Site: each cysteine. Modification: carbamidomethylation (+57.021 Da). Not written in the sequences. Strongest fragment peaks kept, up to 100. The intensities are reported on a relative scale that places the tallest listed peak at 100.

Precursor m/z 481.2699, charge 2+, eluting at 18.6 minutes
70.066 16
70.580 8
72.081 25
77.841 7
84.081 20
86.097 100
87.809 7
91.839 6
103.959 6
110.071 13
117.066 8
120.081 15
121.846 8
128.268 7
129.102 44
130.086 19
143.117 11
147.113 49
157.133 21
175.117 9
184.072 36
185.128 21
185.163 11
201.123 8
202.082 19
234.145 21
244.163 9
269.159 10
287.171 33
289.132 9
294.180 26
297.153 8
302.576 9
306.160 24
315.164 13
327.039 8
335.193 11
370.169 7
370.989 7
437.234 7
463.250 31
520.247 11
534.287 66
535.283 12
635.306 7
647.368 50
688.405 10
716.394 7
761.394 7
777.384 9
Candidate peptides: {"GSGLIAGATSK": "99%"}
Modifications: none
Bonds covered: 7 of 10
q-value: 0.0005
Source protein: Uncharacterized protein (ASPBRDRAFT_341015, A0A1L9U753)
Protein positions: 1732-1742
Observed mass: 960.525 Da
Stretches of unproven order: G1-G3, G7-A8
Assigned peaks:
- y1, 147.113
- y2, 234.145
- y3, 335.193
- y5, 463.250
- y6, 534.287
- y7, 647.368
- b3, 202.082
- b4, 315.164
- y1-H2O, 129.102
- y1-NH3, 130.086
- b3-H2O, 184.072
- b4-H2O, 297.153
- a2, 117.066
- a4, 287.171
- internal IA-CO, 157.133
- internal IA, 185.128
- K-NH3 immonium, 84.081
- L/I immonium, 86.097

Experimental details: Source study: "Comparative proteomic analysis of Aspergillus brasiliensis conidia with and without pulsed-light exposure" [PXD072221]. Species sampled: Aspergillus brasiliensis CBS 101740. The digest was prepared with trypsin. What were the spectra measured on? Q Exactive HF.